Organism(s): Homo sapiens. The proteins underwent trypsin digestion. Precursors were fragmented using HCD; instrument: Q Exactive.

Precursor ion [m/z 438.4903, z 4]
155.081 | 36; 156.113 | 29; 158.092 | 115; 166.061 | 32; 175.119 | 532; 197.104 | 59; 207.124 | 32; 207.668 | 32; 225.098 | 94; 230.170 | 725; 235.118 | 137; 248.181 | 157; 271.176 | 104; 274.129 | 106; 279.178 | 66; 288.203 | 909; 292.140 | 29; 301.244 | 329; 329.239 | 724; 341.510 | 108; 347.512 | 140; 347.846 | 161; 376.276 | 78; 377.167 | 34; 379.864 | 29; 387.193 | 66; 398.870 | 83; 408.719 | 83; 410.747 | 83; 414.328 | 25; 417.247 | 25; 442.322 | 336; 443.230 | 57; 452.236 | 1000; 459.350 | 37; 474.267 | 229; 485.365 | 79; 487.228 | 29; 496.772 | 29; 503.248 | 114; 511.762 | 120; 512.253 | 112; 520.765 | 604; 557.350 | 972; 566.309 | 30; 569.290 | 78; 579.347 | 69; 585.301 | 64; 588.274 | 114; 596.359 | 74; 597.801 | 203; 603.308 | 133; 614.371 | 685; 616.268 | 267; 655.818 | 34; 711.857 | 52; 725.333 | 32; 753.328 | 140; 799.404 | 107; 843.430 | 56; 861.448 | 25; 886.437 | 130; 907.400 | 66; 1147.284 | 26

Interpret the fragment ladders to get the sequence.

Precursor record: m/z 438.4903 | charge 4+ | neutral mass 1749.932 Da.

y series read C-terminus first; origin at water plus a proton (19.018):
y1 175.119: +156.101 = R
y2 288.203: +113.084 = L/I
y3 417.247: +129.044 = E
y4 474.267: +57.020 = G
y5 603.308: +129.041 = E
From the end of the y ladder to the whole peptide (MH+): 1147.63 = a stretch that the mass alone does not identify

b ions, from the N-terminus, starting at a proton (1.007):
b1 329.239: +328.232 = V with the terminal +229.16
b2 442.322: +113.083 = L/I
b3 557.350: +115.028 = D
b4 614.371: +57.021 = G

The complement of y 603.308 lies 534.27 from b 614.371: a stretch that the mass alone does not identify

Putting the steps together: [+229.1629]-VLDG[gap 534.27]EGELR. This is not a full sequence. Leu and Ile weigh the same, so both are written L.

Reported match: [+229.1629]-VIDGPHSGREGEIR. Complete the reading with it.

Gap 534.27 -> PHSGR (534.266)
Peptide mass: 1749.932 Da (calculated).

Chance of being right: 99%
What each peak is: 452.24 (y8^2+), 557.35 (b3), 288.20 (y2), 230.17 (intact tag), 329.24 (b1), 614.37 (b4), 520.77 (y9^2+), 175.12 (y1), 442.32 (b2), 301.24 (a1), 474.27 (y4), 597.80 (y11^2+), 347.85 (y9^3+ M+1), 347.51 (y9^3+), 235.12 (internal-PH), 603.31 (y5), 886.44 (y8-17), 511.76 (y9-18^2+), 158.09 (y1-17), 512.25 (y9-17^2+), 799.40 (y7-17), 271.18 (y2-17), 225.10 (internal-HS), 408.72 (y7^2+), 398.87 (y11^3+), 569.29 (y10^2+), 596.36 (b4-18), 585.30 (y5-18), 197.10 (internal-HS-28), 443.23 (y8-18^2+), 711.86 (y13^2+), 155.08 (internal-GP), 207.12 (internal-PH-28), 566.31 (b9-17^2+), 379.86 (y10^3+), 292.14 (internal-GPH), 496.77 (b8^2+), 414.33 (a2), 417.25 (y3)